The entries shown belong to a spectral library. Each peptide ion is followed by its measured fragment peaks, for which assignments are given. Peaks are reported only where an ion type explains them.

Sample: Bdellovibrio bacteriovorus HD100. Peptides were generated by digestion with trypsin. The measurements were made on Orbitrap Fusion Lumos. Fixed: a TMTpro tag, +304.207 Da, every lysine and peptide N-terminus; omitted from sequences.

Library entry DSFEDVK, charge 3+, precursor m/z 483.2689
- 120.081/26.7 immonium F
- 245.077/5.3 internal ED
- 305.213/25.0 cleaved tag
- 420.242/16.6 b1
- 451.321/100.0 y1
- 507.274/52.9 b2
- 550.389/12.5 y2
- 626.348/13.4 a3
- 636.330/6.9 b3-H2O
- 654.341/28.0 b3
- 665.416/9.5 y3
- 783.380/7.6 b4
- 898.411/14.1 b5
Reliability: near certain, 99%

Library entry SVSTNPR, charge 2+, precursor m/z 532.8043
- 255.145/100.0 y2-NH3
- 272.171/60.3 y2
- 369.187/32.1 y3-NH3
- 386.214/10.4 y3
- 392.246/31.7 b1
- 487.262/11.9 y4
- 491.314/25.1 b2
- 523.800/21.9 prec-H2O++
- 574.293/15.0 y5
- 578.348/29.9 b3
- 651.402/9.0 a4
- 661.385/21.9 b4-H2O
- 673.360/15.6 y6
- 679.394/32.5 b4
- 765.441/16.9 a5
- 775.427/12.4 b5-H2O
- 793.437/68.4 b5
Reliability: near certain, 99%

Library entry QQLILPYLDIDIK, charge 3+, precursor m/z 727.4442
- 201.123/4.2 internal LD-CO
- 229.118/5.2 internal LD
- 233.128/30.9 internal PY-CO
- 261.123/34.7 internal PY
- 305.214/5.5 cleaved tag
- 374.206/16.2 internal LPY
- 392.180/5.9 internal YLD
- 433.273/17.1 b1
- 451.320/82.1 y1
- 457.229/3.9 internal LDID
- 489.233/46.9 internal PYLD
- 561.331/59.1 b2
- 564.403/44.9 y2
- 602.318/8.4 internal PYLDI
- 640.873/3.5 y8++
- 646.421/10.4 a3
- 674.415/96.9 b3
- 679.430/57.8 y3
- 717.343/9.7 internal PYLDID
- 759.504/8.7 a4
- 787.499/100.0 b4
- 792.514/17.9 y4
- 872.585/4.8 a5
- 900.582/82.9 b5
- 907.541/24.7 y5
- 1020.623/9.4 y6
- 1160.698/3.0 b7
- 1280.740/8.1 y8
- 1281.744/8.6 y8 iso1
Reliability: near certain, 99%

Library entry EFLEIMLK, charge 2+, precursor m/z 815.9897
- 305.215/7.2 cleaved tag
- 406.264/9.9 a1
- 434.255/43.7 b1
- 451.321/57.2 y1
- 564.405/40.8 y2
- 581.325/27.2 b2
- 694.410/35.9 b3
- 695.445/32.5 y3
- 795.460/11.9 a4
- 808.530/28.7 y4
- 823.452/100.0 b4
- 908.545/12.9 a5
- 936.537/56.3 b5
- 1067.573/37.3 b6
- 1180.661/16.2 b7
- 1197.725/21.1 y7
Reliability: near certain, 99%

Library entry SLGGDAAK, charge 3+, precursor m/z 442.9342
- 230.077/9.9 internal GGD
- 261.682/3.2 y2++
- 305.214/11.0 cleaved tag
- 343.163/2.3 internal LGGD
- 364.251/3.5 a1
- 392.246/41.1 b1
- 403.223/1.9 y6-NH3++
- 434.295/2.5 y1-NH3
- 451.320/100.0 y1
- 477.335/8.7 a2
- 487.321/5.5 b2-H2O
- 505.330/37.1 b2
- 522.357/51.1 y2
- 562.352/20.2 b3
- 593.395/7.4 y3
- 619.373/19.8 b4
- 734.400/81.7 b5
- 748.419/3.5 y5-NH3
- 777.442/2.8 a6
- 805.437/9.0 b6
Reliability: near certain, 99%